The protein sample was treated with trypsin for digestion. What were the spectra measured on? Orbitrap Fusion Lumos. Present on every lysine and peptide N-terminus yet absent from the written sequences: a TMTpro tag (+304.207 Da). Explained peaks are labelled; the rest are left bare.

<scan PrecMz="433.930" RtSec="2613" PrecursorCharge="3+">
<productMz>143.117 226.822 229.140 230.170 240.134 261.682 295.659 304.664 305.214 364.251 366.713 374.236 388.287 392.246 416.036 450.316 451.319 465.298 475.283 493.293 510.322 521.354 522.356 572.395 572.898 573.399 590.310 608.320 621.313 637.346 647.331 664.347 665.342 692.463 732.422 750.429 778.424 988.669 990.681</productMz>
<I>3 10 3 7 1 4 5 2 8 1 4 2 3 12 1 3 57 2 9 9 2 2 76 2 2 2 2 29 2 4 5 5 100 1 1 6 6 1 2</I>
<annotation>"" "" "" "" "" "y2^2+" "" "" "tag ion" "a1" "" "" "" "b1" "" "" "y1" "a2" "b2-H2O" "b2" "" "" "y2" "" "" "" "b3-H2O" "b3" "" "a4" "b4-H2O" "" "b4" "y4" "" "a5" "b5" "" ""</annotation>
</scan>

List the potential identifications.
STDGIAK
Posterior probability: 0.99

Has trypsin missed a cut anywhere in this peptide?
There are none.

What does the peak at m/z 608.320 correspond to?
m/z 608.320 is identified as b3, representing the first 3 residues (STD), charge 1+.